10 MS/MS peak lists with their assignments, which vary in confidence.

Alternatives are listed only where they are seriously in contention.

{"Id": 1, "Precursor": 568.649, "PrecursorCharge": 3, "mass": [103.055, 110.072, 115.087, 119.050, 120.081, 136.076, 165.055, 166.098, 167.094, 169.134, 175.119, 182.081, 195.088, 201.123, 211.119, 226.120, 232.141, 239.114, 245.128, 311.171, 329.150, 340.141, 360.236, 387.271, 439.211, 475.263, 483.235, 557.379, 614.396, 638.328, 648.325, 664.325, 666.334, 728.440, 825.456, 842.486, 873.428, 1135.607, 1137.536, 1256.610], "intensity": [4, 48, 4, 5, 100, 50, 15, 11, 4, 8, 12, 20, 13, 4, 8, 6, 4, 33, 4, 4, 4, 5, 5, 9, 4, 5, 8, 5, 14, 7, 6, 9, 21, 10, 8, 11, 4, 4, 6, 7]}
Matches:
- HW(+15.99)VIGGPVNNGGIVLR (0.65)
- H(+15.99)WVIGGPVNNGGIVLR (0.10)
Annotated peaks (top candidate): 110.072 (immonium H), 175.119 (y1), 311.171 (internal-PVN), 340.141 (b2), 387.271 (y3), 439.211 (b3), 557.379 (y5), 614.396 (y6), 648.325 (b6-H2O), 666.334 (b6), 728.440 (y7), 825.456 (y8-NH3), 842.486 (y8), 1135.607 (y12-NH3)

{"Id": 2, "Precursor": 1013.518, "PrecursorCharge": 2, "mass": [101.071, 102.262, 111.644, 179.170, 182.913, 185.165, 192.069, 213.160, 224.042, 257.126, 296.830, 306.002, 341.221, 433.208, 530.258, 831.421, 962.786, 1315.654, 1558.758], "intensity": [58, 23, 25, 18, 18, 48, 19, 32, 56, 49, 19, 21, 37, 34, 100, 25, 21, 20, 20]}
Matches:
- VLQQPNC[+71.0371]LEVTISPN[+0.9840]GNK (0.50)
- VLQQPNC[+71.0371]LEVTISPNGN[+0.9840]K (0.20)
Annotated peaks (top candidate): 101.071 (immonium Q), 185.165 (a2), 213.160 (b2), 257.126 (internal-QQ), 341.221 (b3), 433.208 (y4), 530.258 (y5), 831.421 (y8)

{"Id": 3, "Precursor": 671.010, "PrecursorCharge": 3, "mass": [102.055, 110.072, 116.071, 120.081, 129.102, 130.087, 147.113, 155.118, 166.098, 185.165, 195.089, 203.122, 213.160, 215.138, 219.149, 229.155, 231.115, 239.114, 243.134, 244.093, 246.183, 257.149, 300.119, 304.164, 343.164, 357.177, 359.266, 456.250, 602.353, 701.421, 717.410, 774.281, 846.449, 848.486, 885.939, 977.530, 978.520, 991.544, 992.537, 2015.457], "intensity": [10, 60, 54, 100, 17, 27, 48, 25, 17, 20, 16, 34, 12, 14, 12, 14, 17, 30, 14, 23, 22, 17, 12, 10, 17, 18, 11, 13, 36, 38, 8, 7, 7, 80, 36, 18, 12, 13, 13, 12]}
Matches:
- VMENM(+15.99)DAIIEFVDQLVK at M+1 (0.85)
Annotated peaks: 102.055 (immonium E), 120.081 (immonium F), 129.102 (y1-H2O), 130.087 (y1-NH3), 147.113 (y1), 185.165 (internal-LV-CO), 203.122 (a2), 213.160 (internal-LV), 215.138 (internal-IE-CO), 229.155 (y2-NH3), 231.115 (b2), 243.134 (internal-IE), 244.093 (internal-EN), 246.183 (y2), 343.164 (internal-VDQ), 357.177 (internal-DQL), 359.266 (y3), 602.353 (y5), 701.421 (y6), 848.486 (y7), 977.530 (y8)

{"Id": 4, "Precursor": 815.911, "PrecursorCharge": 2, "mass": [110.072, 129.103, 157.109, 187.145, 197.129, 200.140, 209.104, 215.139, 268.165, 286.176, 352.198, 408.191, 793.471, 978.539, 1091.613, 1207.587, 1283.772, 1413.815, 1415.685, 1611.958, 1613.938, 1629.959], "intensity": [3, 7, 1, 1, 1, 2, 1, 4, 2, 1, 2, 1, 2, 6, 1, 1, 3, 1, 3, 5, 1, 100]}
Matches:
- TIHAEMNAILQC[+71.0371]SK at M+1 (0.85)
Annotated peaks: 110.072 (immonium H), 129.103 (y1-H2O), 187.145 (a2), 197.129 (b2-H2O), 215.139 (b2), 352.198 (b3), 408.191 (y3), 1207.587 (y10), 1415.685 (y12)

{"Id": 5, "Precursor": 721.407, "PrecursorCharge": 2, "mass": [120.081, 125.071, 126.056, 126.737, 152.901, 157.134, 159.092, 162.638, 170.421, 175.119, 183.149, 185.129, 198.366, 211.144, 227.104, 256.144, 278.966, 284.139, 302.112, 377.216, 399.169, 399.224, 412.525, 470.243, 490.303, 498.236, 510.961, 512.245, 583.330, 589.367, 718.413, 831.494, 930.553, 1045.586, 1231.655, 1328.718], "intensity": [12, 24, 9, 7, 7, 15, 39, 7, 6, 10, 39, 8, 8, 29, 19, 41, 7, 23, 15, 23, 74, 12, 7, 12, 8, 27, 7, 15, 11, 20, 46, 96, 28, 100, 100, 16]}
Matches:
- IPWDVLEVISTR(+14.02) (0.55)
Annotated peaks: 159.092 (immonium W), 183.149 (a2), 211.144 (b2), 256.144 (internal-PW-CO), 284.139 (internal-PW), 302.112 (internal-WD), 377.216 (y3), 399.169 (internal-PWD), 490.303 (y4), 498.236 (internal-PWDV), 512.245 (b4), 589.367 (y5), 718.413 (y6), 831.494 (y7), 930.553 (y8), 1045.586 (y9), 1231.655 (y10), 1328.718 (y11)

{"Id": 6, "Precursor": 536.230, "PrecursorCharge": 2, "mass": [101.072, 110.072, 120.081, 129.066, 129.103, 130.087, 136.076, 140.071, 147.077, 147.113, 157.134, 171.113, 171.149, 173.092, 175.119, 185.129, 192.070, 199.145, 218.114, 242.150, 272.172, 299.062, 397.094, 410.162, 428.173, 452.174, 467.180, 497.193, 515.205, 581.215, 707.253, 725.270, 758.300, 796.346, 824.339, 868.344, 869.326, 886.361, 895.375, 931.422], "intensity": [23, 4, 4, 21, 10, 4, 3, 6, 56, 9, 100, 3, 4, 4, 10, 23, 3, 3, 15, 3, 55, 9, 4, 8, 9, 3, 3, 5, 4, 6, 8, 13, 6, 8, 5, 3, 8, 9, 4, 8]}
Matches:
- ALQDESSVAGA and an aluminium ion in place of three protons (+23.958 Da), position not fixed by the fragments (0.90)
Annotated peaks: 101.072 (immonium Q), 129.066 (y2-H2O), 147.077 (y2), 157.134 (a2), 171.113 (internal-VA), 185.129 (b2), 218.114 (y3), 242.150 (internal-LQ), 397.094 (internal-QD(+23.96)E), 452.174 (b4), 581.215 (b5), 869.326 (y9-H2O)

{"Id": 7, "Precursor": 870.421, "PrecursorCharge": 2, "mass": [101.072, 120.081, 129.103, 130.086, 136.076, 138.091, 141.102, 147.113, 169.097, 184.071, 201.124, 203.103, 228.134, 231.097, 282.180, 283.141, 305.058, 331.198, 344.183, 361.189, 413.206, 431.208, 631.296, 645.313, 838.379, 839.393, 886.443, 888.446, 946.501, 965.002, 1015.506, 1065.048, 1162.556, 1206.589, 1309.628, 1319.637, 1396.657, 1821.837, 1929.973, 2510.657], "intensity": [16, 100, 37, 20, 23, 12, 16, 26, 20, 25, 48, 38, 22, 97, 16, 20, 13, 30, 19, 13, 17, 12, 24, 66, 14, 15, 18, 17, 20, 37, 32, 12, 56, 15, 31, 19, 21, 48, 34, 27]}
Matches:
- TELSFFEQLPE(+14.02)EEK (0.30)
- TELSFFEQLPEE(+14.02)EK (0.30)
- TELSFFEQLPEEE(+14.02)K (0.30)
Annotated peaks (top candidate): 101.072 (immonium Q), 120.081 (immonium F), 129.103 (y1-H2O), 130.086 (y1-NH3), 147.113 (y1), 201.124 (internal-LS), 203.103 (a2), 231.097 (b2), 344.183 (b3), 413.206 (b4-H2O), 431.208 (b4), 645.313 (y5), 886.443 (y7), 1015.506 (y8), 1162.556 (y9), 1309.628 (y10), 1396.657 (y11)

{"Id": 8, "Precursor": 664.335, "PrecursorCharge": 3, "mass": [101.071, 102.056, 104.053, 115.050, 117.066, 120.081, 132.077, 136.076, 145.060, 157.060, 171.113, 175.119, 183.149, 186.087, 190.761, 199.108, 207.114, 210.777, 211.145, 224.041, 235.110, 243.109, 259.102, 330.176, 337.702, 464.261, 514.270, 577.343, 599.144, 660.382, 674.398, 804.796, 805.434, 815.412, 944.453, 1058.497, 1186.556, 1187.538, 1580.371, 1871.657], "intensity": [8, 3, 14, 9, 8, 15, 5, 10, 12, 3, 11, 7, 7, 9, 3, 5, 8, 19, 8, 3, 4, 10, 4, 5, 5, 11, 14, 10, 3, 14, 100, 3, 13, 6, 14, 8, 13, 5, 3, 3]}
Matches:
- SGGGVRPGFEGGQMPLFQR(+14.02) (0.50)
Annotated peaks: 101.071 (immonium Q), 102.056 (immonium E), 104.053 (immonium M), 115.050 (internal-GG), 117.066 (a2), 120.081 (immonium F), 145.060 (b2), 183.149 (internal-PL-CO), 186.087 (internal-GQ), 211.145 (internal-PL), 243.109 (internal-GGQ), 259.102 (b4), 337.702 (y5^2), 464.261 (y3), 514.270 (b6), 577.343 (y4), 674.398 (y5), 805.434 (y6), 815.412 (b9), 944.453 (b10), 1058.497 (b12), 1186.556 (b13)

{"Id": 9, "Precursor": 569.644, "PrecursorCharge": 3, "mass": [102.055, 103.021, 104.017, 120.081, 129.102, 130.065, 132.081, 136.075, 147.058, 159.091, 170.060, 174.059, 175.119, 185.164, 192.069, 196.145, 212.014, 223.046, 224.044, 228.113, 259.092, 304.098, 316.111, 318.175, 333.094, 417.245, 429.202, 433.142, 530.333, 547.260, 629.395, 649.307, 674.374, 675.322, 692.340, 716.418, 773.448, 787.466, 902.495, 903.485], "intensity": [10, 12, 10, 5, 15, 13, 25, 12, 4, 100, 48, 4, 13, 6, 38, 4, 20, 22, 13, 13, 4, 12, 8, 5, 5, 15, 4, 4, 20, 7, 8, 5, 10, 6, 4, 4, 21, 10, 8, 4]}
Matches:
- QIAHNAGLEGSVIVE(+14.02)R (0.90)
Annotated peaks: 102.055 (immonium E), 175.119 (y1), 318.175 (y2), 417.245 (y3), 530.333 (y4), 547.260 (b5-NH3), 629.395 (y5), 675.322 (b7-NH3), 692.340 (b7), 716.418 (y6), 773.448 (y7), 902.495 (y8)

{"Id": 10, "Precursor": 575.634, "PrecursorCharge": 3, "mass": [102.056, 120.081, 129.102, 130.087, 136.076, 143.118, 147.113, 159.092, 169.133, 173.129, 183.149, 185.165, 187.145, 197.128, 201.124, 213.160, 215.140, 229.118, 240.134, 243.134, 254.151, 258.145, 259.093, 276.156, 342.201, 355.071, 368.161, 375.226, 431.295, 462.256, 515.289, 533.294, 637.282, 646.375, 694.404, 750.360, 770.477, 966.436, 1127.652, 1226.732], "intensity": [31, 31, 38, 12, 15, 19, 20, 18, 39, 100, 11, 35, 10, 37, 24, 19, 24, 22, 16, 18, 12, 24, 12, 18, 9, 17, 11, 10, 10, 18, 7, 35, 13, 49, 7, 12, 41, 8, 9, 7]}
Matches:
- TVSPLDIDTIIASVEK + an aluminium ion in place of three protons (+23.958 Da) (site open) (0.90)
Annotated peaks: 102.056 (immonium E), 129.102 (y1-H2O), 130.087 (y1-NH3), 147.113 (y1), 173.129 (a2), 187.145 (internal-TI-CO), 197.128 (internal-TI-H2O), 201.124 (b2), 215.140 (internal-TI), 229.118 (internal-ID), 258.145 (y2-H2O), 276.156 (y2), 375.226 (y3), 462.256 (y4), 515.289 (y5-H2O), 533.294 (y5), 637.282 (b6), 646.375 (y6), 750.360 (b7), 966.436 (b9)

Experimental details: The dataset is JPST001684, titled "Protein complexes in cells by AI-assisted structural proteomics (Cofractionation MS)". In terms of species, the sample is from Bacillus subtilis subsp. subtilis str. 168. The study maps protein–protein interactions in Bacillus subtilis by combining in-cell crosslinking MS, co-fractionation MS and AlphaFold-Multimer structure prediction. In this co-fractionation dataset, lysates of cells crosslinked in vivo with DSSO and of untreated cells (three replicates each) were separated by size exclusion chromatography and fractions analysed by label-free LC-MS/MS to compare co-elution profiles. Proteolysis was carried out with trypsin. Instrument | Q Exactive.